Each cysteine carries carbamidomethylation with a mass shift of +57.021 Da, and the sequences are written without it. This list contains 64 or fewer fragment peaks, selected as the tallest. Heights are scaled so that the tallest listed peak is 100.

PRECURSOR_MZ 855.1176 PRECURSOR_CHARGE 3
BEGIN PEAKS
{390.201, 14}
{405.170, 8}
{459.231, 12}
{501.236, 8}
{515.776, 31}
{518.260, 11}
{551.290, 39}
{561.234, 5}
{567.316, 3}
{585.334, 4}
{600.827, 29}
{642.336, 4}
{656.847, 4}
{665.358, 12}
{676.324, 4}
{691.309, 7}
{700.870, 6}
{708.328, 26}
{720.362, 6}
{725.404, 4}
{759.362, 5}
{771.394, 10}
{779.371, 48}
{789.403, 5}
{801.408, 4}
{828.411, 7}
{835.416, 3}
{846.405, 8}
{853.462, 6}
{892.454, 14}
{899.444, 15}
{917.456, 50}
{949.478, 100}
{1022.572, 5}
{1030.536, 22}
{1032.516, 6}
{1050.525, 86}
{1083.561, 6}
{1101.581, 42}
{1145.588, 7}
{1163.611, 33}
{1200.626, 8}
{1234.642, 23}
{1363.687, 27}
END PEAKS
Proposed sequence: WAM[Oxidation]LGTLGAIAVEALTGIAW[Trp->Kynurenin]QDAGK (70%) or W[Oxidation]AMLGTLGAIAVEALTGIAW[Trp->Kynurenin]QDAGK (20%)
Measured neutral mass: 2562.331 Da
Assignments (first sequence):
390.201 y_4
518.260 y_5
708.328 y_6
779.371 y_7
892.454 y_8
949.478 y_9
1050.525 y_10
1163.611 y_11
1234.642 y_12
1363.687 y_13
676.324 b_6
789.403 b_7
917.456 b_9
1030.536 b_10
1101.581 b_11
501.236 y_5-NH3
691.309 y_6-NH3
1032.516 y_10-H2O
1145.588 y_11-H2O
725.404 b_7-CH4SO
771.394 b_7-H2O
828.411 b_8-H2O
853.462 b_9-CH4SO
899.444 b_9-H2O
1083.561 b_11-H2O

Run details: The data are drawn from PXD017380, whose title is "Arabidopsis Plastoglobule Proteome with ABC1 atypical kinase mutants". Origin (species): Arabidopsis thaliana. The protein sample was treated with trypsin for digestion. The data come from Q Exactive.